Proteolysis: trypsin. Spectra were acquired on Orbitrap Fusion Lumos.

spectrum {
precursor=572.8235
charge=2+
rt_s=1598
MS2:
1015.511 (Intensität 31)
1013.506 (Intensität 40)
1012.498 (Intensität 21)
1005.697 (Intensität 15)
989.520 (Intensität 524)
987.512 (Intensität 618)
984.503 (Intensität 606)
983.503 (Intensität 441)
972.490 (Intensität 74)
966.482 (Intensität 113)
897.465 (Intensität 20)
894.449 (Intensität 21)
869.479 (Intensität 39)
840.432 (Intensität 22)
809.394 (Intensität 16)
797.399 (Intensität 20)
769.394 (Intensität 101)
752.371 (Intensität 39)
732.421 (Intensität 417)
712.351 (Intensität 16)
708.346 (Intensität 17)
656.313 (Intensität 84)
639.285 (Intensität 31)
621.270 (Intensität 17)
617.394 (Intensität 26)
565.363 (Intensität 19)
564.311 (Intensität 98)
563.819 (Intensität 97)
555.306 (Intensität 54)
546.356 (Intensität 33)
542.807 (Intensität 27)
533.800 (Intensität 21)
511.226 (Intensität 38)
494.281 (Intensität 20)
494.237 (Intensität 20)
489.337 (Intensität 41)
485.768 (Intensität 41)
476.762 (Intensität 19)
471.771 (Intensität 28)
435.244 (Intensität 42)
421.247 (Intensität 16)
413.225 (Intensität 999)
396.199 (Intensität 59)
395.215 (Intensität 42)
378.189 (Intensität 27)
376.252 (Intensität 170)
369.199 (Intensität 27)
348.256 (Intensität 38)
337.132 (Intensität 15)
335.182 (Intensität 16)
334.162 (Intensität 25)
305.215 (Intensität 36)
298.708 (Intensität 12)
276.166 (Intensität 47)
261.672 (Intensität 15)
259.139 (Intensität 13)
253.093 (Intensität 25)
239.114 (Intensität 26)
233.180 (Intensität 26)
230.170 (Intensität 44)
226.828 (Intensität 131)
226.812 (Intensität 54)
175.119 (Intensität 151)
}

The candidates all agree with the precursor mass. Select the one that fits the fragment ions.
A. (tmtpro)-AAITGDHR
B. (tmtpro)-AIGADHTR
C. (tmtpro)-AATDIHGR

Final answer: B, (tmtpro)-AIGADHTR. b and y ion matches: 4 for A, 13 for B and 5 for C.

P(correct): 99%
Annotation: 175.119 [y1]; 239.114 [int. HT]; 253.093 [int. DH]; 259.139 [y2-NH3]; 276.166 [y2]; 305.215 [tag ion]; 348.256 [a1]; 376.252 [b1]; 395.215 [y3-H2O]; 396.199 [y3-NH3]; 413.225 [y3]; 435.244 [b6²⁺]; 476.762 [b7-H2O²⁺]; 485.768 [b7²⁺]; 489.337 [b2]; 511.226 [y4-NH3]; 546.356 [b3]; 563.819 [prec-H2O²⁺]; 564.311 [prec-NH3²⁺]; 617.394 [b4]; 639.285 [y6-NH3]; 656.313 [y6]; 732.421 [b5]; 752.371 [y7-NH3]; 769.394 [y7]; 869.479 [b6]